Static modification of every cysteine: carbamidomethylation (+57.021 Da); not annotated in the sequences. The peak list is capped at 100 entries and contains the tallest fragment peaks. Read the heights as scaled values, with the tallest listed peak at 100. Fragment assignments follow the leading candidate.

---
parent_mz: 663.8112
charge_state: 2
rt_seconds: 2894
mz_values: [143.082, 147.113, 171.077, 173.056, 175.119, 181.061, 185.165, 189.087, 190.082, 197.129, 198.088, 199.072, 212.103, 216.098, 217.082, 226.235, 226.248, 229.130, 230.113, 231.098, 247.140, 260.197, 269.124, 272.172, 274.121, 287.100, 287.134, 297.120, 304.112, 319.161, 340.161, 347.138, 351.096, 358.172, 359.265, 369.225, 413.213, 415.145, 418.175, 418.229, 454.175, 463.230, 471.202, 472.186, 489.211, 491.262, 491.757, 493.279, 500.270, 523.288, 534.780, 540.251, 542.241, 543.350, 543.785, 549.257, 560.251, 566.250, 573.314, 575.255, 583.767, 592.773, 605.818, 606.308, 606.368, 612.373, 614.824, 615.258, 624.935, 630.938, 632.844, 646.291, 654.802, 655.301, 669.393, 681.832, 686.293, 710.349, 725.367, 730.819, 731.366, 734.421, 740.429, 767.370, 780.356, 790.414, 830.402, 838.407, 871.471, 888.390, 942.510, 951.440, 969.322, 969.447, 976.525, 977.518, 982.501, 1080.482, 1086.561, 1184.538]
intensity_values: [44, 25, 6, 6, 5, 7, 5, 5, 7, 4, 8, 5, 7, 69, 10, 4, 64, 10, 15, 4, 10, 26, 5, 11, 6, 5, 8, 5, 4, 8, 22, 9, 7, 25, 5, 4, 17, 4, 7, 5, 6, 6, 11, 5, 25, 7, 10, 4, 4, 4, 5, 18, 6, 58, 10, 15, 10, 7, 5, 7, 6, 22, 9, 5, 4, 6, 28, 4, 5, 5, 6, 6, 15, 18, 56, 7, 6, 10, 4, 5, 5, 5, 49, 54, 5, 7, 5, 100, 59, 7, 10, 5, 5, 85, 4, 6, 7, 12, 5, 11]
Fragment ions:
  143.082 b2
  147.113 y1
  198.088 internal SQ-H2O
  212.103 b3-H2O
  216.098 internal SQ
  230.113 b3
  260.197 y2
  269.124 internal ASQ-H2O
  287.134 internal ASQ
  340.161 b4-H2O
  347.138 internal SQM
  358.172 b4
  359.265 y3
  418.175 internal ASQM
  471.202 b5-H2O
  472.186 b5-NH3
  489.211 b5
  500.270 y10-H3PO4++
  540.251 y10-H2O++
  542.241 b6-H2O
  543.350 y5
  543.785 y11-H3PO4++
  549.257 y10++
  560.251 b6
  583.767 y11-H2O++
  592.773 y11++
  612.373 y6-H3PO4
  614.824 prec-H3PO4++
  654.802 prec-H2O++
  655.301 prec-NH3++
  669.393 y7-H3PO4
  686.293 b8-H3PO4
  710.349 y6
  740.429 y8-H3PO4
  767.370 y7
  838.407 y8
  871.471 y9-H3PO4
  951.440 y9-H2O
  969.447 y9
  1080.482 y10-NH3
  1086.561 y11-H3PO4
  1184.538 y11
Candidate sequences:
- AASQMAGS[Phospho]PSVLK [99%]
Modifications: phosphorylation on S8
Molecular formula: C52H92N15O21PS
Calculated mass: 1325.6051 Da
Intensity explained: 70%
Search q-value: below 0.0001
Residues the ladder does not order: P9-S10

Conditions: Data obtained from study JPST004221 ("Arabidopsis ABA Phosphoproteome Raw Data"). Derived from Arabidopsis thaliana. Recorded for this sample: strain: Col-0; genotype: wild type; material: root; treatment: abscisic acid (ABA); dose: 50 µM; time: 0 min; extract: phosphopeptide enrichment (HAMMOC). Digestion was done with trypsin. MS2 spectra: HCD, acquired on Q Exactive.